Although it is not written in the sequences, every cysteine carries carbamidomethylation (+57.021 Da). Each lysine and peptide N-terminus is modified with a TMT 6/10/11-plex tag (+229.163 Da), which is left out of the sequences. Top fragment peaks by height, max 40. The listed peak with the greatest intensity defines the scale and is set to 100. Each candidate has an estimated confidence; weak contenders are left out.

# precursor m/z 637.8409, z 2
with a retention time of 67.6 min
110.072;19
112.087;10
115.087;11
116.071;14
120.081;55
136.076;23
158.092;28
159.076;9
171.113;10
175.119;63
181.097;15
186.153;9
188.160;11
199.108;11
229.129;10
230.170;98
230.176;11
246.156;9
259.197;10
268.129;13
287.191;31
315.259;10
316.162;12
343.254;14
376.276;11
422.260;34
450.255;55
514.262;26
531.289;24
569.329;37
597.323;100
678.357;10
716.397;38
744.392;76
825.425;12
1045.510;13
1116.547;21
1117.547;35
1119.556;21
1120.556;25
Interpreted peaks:
112.087  immonium R-NH3
120.081  immonium F
136.076  immonium Y
158.092  y_1-NH3
159.076  internal-SA
171.113  internal-PT-CO
175.119  y_1
181.097  internal-PT-H2O
199.108  internal-PT
229.129  y_2-NH3
230.170  intact tag
246.156  y_2
259.197  a_1
287.191  b_1
316.162  y_3-NH3
422.260  a_2
450.255  b_2
514.262  y_5-NH3
531.289  y_5
569.329  a_3
597.323  b_3
678.357  y_6
716.397  a_4
744.392  b_4
825.425  y_7
Possible peptides:
#1 GYFFPTSAR (99%)
Formula: C58[13C]4H88N13[15N]O15 | Precursor mass error: +1.1 ppm | Share of listed intensity explained: 77% | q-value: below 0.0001 | Protein match: 7-dehydrocholesterol reductase (DHCR7, Q9UBM7) | Residues: 199-207

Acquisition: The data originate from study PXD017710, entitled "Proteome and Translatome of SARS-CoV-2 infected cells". The sample analysed here came from Homo sapiens. Experimental condition: run type: fraction series; material: cells; fraction: 7. Cleavage enzyme: trypsin. Precursors were fragmented using HCD; instrument: Q Exactive HF.